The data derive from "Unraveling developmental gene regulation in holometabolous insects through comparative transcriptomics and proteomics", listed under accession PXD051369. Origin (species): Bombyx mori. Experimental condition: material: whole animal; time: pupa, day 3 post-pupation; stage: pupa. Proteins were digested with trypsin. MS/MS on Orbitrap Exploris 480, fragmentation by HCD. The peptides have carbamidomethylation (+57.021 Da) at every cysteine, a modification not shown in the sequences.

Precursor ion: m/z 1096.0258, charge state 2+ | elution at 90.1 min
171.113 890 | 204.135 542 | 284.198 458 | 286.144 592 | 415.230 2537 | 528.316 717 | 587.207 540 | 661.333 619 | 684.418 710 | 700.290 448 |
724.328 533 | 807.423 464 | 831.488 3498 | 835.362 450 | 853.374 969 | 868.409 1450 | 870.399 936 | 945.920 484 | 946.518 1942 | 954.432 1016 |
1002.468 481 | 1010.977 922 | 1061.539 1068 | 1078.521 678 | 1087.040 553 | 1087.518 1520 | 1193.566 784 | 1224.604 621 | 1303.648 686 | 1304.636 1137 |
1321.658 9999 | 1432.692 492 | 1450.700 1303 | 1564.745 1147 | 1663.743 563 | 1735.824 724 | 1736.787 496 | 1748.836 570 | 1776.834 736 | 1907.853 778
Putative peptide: GLLGDGNNEPYDDFRLPNGK, 99%
PTMs: none | Chemical formula: C95H143N27O33 | Calculated mass: 2190.0342 Da | Error: +1.3 ppm | Cleavages seen: 14 of 19
Peaks accounted for:
- 204.135: y2+
- 415.230: y4+
- 528.316: y5+
- 684.418: y6+
- 831.488: y7+
- 946.518: y8+
- 1061.539: y9+
- 1224.604: y10+
- 1321.658: y11+
- 661.333: y11++
- 1450.700: y12+
- 1564.745: y13+
- 1735.824: y15+
- 868.409: y15++
- 1907.853: y17+
- 954.432: y17++
- 1010.977: y18++
- 171.113: b2+
- 284.198: b3+
- 870.399: b9+
- 1663.743: b15+
- 1776.834: b16+
- 1303.648: y11-H2O+
- 1304.636: y11-NH3+
- 1432.692: y12-H2O+
- 945.920: y17-NH3++
- 1002.468: y18-NH3++
- 724.328: b8-NH3+
- 853.374: b9-NH3+
- 1748.836: a16+
- 1087.518: precursor-NH3++